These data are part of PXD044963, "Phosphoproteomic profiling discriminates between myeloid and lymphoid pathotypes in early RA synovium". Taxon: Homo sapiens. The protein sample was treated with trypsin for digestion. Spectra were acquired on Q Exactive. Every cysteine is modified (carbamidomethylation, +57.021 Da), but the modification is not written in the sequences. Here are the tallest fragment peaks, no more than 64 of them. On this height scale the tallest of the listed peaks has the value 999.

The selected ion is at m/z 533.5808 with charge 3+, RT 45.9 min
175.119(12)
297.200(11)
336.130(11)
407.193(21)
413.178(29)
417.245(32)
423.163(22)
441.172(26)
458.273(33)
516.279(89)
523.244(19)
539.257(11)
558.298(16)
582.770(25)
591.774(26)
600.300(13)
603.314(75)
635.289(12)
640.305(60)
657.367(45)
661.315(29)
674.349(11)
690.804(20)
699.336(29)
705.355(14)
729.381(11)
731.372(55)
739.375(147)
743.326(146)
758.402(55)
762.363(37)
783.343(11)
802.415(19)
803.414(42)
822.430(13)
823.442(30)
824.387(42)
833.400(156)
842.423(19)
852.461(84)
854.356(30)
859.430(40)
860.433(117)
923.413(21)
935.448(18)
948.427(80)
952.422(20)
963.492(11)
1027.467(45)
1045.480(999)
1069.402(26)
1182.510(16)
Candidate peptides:
- LSESHPDATEDLQ[Deamidated]R (prob. 0.98)
Mods: deamidation on Q13
Chemical formula: C65H103N19O28
Monoisotopic mass: 1597.7220 Da
Explained intensity: 56%
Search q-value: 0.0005
From protein: Spectrin alpha chain, erythrocytic 1 (SPTA1, P02549)
Position in protein: 1249-1262
Taxon: Homo sapiens
Measured neutral mass: 1597.721 Da
Order taken from the database: S2-E3, E10-D11, L12-Q13
Peak identities: 175.119 is y_1; 417.245 is y_3; 661.315 is y_5; 762.363 is y_6; 833.400 is y_7; 948.427 is y_8; 1045.480 is y_9; 523.244 is y_9++; 591.774 is y_10++; 635.289 is y_11++; 743.326 is y_13++; 1027.467 is y_9-H2O; 582.770 is y_10-H2O++; 690.804 is y_12-H2O++; 441.172 is SESH internal